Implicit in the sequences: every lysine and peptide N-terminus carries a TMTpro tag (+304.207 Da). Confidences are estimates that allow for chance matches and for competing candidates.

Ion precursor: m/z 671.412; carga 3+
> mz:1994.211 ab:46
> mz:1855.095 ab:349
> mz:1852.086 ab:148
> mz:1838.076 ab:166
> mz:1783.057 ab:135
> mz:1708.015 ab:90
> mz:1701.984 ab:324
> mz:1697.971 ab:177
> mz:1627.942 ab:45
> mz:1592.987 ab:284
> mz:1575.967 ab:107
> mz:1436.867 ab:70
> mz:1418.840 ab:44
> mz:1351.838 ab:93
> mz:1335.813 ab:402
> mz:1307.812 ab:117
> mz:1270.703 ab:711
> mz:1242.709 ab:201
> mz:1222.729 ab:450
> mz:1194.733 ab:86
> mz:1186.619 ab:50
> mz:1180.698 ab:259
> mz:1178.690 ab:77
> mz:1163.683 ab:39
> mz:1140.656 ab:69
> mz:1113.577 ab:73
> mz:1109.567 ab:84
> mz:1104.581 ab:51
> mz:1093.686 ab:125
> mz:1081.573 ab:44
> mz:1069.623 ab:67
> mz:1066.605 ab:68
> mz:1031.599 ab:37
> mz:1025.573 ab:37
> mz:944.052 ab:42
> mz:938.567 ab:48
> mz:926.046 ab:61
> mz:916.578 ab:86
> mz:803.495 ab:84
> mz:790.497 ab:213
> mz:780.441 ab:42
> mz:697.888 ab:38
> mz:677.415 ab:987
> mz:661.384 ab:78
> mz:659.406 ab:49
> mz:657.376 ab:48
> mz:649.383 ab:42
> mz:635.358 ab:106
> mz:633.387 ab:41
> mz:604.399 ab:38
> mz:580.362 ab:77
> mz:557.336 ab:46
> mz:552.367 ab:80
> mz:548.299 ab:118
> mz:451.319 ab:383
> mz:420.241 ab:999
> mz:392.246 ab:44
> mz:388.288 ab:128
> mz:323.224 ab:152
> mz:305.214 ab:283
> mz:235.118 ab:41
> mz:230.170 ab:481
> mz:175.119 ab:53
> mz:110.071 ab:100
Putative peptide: N(+0.98)QLKELPEK (0.99)
Monoisotopic mass: 2011.2135 Da
Bond coverage: 8 of 8
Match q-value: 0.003
Taxon: Mus musculus
Stretches of unproven order: none
What each peak is:
> mz:1994.211 ab:46 = unknown
> mz:1855.095 ab:349 = unknown
> mz:1852.086 ab:148 = unknown
> mz:1838.076 ab:166 = unknown
> mz:1783.057 ab:135 = unknown
> mz:1708.015 ab:90 = unknown
> mz:1701.984 ab:324 = unknown
> mz:1697.971 ab:177 = unknown
> mz:1627.942 ab:45 = unknown
> mz:1592.987 ab:284 = y8
> mz:1575.967 ab:107 = y8-17
> mz:1436.867 ab:70 = unknown
> mz:1418.840 ab:44 = unknown
> mz:1351.838 ab:93 = y6
> mz:1335.813 ab:402 = b6
> mz:1307.812 ab:117 = a6
> mz:1270.703 ab:711 = unknown
> mz:1242.709 ab:201 = unknown
> mz:1222.729 ab:450 = b5
> mz:1194.733 ab:86 = a5
> mz:1186.619 ab:50 = unknown
> mz:1180.698 ab:259 = unknown
> mz:1178.690 ab:77 = unknown
> mz:1163.683 ab:39 = unknown
> mz:1140.656 ab:69 = unknown
> mz:1113.577 ab:73 = unknown
> mz:1109.567 ab:84 = unknown
> mz:1104.581 ab:51 = unknown
> mz:1093.686 ab:125 = b4
> mz:1081.573 ab:44 = unknown
> mz:1069.623 ab:67 = unknown
> mz:1066.605 ab:68 = unknown
> mz:1031.599 ab:37 = unknown
> mz:1025.573 ab:37 = unknown
> mz:944.052 ab:42 = unknown
> mz:938.567 ab:48 = unknown
> mz:926.046 ab:61 = unknown
> mz:916.578 ab:86 = unknown
> mz:803.495 ab:84 = int. QLKE
> mz:790.497 ab:213 = y4
> mz:780.441 ab:42 = unknown
> mz:697.888 ab:38 = unknown
> mz:677.415 ab:987 = y3
> mz:661.384 ab:78 = b3
> mz:659.406 ab:49 = y3-18
> mz:657.376 ab:48 = unknown
> mz:649.383 ab:42 = unknown
> mz:635.358 ab:106 = unknown
> mz:633.387 ab:41 = a3
> mz:604.399 ab:38 = unknown
> mz:580.362 ab:77 = y2
> mz:557.336 ab:46 = unknown
> mz:552.367 ab:80 = unknown
> mz:548.299 ab:118 = b2
> mz:451.319 ab:383 = y1
> mz:420.241 ab:999 = b1
> mz:392.246 ab:44 = a1
> mz:388.288 ab:128 = unknown
> mz:323.224 ab:152 = unknown
> mz:305.214 ab:283 = tag ion
> mz:235.118 ab:41 = unknown
> mz:230.170 ab:481 = unknown
> mz:175.119 ab:53 = unknown
> mz:110.071 ab:100 = unknown

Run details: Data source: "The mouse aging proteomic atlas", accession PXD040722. Source organism: Mus musculus. Conditions of this sample: strain: C57BL/6J; genotype: wild type; mixed in run: ages 6, 15, 24 and 30 months. The digesting enzyme was trypsin. Spectra were acquired on Orbitrap Fusion Lumos.